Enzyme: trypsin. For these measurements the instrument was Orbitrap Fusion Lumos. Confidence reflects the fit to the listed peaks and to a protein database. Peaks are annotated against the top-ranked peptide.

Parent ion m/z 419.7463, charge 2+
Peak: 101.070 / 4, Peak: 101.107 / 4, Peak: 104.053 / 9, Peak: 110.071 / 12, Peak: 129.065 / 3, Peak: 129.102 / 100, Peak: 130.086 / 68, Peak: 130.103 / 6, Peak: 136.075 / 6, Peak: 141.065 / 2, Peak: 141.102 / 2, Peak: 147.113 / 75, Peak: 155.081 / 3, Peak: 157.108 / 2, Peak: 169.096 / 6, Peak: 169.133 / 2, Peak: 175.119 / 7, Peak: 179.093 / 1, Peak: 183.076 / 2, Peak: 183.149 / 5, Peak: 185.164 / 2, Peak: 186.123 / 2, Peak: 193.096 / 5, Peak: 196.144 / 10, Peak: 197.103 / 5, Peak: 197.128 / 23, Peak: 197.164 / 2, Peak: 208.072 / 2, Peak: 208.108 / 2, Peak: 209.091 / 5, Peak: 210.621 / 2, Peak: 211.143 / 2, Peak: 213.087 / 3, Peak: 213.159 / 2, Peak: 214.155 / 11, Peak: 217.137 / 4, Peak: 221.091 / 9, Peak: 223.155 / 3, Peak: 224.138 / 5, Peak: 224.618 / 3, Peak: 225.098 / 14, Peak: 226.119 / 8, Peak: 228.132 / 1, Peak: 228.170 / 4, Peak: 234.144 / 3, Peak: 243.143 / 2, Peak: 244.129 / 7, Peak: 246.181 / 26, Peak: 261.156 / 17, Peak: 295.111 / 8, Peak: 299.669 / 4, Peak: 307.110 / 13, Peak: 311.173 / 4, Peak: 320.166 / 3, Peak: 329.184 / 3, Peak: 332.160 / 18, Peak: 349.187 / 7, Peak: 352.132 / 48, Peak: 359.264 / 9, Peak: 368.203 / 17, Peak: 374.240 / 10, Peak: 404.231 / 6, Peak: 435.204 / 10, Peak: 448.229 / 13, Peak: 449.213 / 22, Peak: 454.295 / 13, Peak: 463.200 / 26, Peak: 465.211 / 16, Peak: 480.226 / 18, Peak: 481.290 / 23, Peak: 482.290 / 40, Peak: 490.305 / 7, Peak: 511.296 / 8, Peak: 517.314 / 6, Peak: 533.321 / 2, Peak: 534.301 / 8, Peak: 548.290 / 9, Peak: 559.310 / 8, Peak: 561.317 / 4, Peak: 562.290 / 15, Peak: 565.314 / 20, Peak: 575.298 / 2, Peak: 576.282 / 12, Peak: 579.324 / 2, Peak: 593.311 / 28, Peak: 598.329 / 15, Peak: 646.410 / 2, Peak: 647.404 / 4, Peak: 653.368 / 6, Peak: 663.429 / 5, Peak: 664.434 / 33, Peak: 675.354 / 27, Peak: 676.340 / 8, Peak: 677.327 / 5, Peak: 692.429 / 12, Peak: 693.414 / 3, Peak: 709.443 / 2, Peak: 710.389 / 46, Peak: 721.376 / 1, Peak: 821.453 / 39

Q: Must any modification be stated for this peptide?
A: No, none to report.

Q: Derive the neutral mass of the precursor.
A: 837.478 Da, found by subtracting 1.00728 from the m/z and multiplying the difference by 2.

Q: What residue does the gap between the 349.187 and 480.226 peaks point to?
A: The residue matching the gap of 131.039 is methionine (M), residue mass 131.040.

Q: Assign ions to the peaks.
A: 147.113 y1 +K; 246.181 y2 +V; 359.264 y3 +I; 490.305 y4 +M; 653.368 y5 +Y; 710.389 y6 +G; 186.123 b2 +KG; 349.187 b3 +Y; 480.226 b4 +M; 593.311 b5 +I; 129.102 y1-H2O; 130.086 y1-NH3; 228.170 y2-H2O; 169.096 b2-NH3; 332.160 b3-NH3; 463.200 b4-NH3; 575.298 b5-H2O; 576.282 b5-NH3; 675.354 b6-NH3; 101.107 a1; 565.314 a5; 352.132 int. GYM; 104.053 imm(M); 136.075 imm(Y)

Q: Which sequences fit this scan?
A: KGYMIVK 0.99

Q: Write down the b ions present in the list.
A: b2, b3, b4 and b5.

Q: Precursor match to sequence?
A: The error is -0.2 ppm relative to the theoretical m/z of 419.7464.

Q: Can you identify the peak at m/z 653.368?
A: The ion y5 gives the peak at m/z 653.368; it corresponds to the last 5 residues (YMIVK), charge 1+.

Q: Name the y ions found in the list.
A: y1, y2, y3, y4, y5 and y6.